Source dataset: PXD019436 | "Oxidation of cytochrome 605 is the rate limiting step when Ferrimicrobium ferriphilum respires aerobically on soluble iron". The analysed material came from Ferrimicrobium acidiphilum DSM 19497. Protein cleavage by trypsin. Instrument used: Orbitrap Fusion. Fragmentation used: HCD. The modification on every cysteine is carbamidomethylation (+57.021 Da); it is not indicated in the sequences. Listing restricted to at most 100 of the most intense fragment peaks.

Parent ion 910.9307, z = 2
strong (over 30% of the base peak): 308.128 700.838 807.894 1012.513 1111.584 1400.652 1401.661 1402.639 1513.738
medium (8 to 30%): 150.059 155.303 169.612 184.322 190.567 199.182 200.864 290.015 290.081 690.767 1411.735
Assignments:
m/z 150.06: y1 +M
m/z 308.13: y3 +TG
m/z 1012.51: b8
m/z 1111.58: b9 +V
m/z 1400.65: b11 +CE
m/z 700.84: b11^2
m/z 1513.74: b12 +I
m/z 807.89: b13^2 +T
m/z 199.18: a2
m/z 290.08: int CE
m/z 1401.66: b11+i
ID: LLNELEHYVCEITGM, high
Mods: only the fixed ones
Formula: C79H125N19O26S2
Calculated mass: 1819.8485 Da
Mass error: -0.9 ppm
Explained intensity: 79%
Backbone bonds with an ion: 6 of 14
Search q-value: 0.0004
Taxon: Ferrimicrobium acidiphilum
Cleavage: one end was not made by the enzyme